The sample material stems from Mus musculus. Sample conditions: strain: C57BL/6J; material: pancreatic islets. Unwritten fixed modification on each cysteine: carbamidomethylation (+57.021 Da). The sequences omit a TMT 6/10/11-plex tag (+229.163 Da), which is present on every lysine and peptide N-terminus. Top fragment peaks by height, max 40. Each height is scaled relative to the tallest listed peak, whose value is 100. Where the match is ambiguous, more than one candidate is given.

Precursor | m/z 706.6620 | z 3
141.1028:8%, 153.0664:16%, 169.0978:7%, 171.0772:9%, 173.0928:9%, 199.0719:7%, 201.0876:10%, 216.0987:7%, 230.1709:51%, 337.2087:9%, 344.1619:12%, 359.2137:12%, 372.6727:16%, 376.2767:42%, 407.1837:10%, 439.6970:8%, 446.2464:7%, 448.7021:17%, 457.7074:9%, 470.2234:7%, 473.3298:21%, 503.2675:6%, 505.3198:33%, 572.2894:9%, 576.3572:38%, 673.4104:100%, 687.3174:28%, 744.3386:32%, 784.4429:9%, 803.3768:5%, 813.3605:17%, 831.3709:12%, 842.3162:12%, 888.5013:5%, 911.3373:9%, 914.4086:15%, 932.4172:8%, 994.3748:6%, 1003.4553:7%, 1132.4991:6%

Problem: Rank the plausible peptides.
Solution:
1) ESGS(+79.97)DGSTAESQPAEK - 0.98

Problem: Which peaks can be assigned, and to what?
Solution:
y1+	376.2767
y2+	505.3198
y3+	576.3572
y4+	673.4104
y4++	337.2087
y6+	888.5013
b1+	359.2137
b2+	446.2464
b3+	503.2675
b6+	842.3162
y5-NH3+	784.4429
b4-H3PO4+	572.2894
b5-H3PO4+	687.3174
b6-H3PO4+	744.3386
b7-H3PO4+	831.3709
b7-H2O+	911.3373
b8-H3PO4+	932.4172
b9-H3PO4+	1003.4553
b10-H3PO4+	1132.4991
int PA-CO	141.1028
int PA	169.0978
int TA	173.0928
int AE	201.0876
int SQ	216.0987
cleaved tag	230.1709

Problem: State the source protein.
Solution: Deoxynucleotidyltransferase terminal-interacting protein 2 (Dnttip2, Q8R2M2), residues 36 to 51.

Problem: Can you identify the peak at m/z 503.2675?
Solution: At m/z 503.2675 the ion is b3+, which denotes the first 3 residues (ESG), charge 1+.

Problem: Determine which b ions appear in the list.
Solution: b1, b2, b3 and b6.